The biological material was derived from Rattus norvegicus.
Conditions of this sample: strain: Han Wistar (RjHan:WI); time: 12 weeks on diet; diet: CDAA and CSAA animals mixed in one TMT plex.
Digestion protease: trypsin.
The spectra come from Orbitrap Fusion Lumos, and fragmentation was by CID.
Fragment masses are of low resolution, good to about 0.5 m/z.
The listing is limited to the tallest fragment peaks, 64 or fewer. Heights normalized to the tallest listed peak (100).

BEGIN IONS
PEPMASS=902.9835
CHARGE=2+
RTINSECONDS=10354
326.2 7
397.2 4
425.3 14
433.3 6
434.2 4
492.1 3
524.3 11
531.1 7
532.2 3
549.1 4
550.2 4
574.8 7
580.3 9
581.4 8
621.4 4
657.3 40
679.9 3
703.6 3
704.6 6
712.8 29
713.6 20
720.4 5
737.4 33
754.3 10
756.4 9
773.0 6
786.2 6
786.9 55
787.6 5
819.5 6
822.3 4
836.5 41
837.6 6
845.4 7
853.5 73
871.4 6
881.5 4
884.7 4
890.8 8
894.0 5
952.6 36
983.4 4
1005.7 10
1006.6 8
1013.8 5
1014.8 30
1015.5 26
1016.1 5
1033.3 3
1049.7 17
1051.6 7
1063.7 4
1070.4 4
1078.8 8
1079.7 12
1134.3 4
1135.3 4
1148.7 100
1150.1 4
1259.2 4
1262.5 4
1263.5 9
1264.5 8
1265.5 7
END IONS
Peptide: [TMT6plex]-GSQHDVPVVPLDVVD
Estimated confidence: 99%
Mass error: -2.5 ppm | Backbone bonds with an ion: 5 of 14 | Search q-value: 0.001 | Protein match: Caspase-6 (Casp6, Q6AZ23) | Protein positions: 148-162 | Protein's organism: Rattus norvegicus | Observed mass: 1803.952 Da | Termini: one end was not made by the enzyme | Residues whose order the peaks leave open: G1-D5, P7-V8, P10-V13, V14-D15
Assignments: 1148.7 -> b9, 853.5 -> b6, 786.9 -> b13++, 836.5 -> b14++ or b6-NH3, 657.3 -> y6, 952.6 -> y9, 737.4 -> b12++ or b5-NH3, 1049.7 -> b8, 754.3 -> b5, 756.4 -> y7, 1051.6 -> y10, 894.0 -> parent-H2O++, 621.4 -> b4-H2O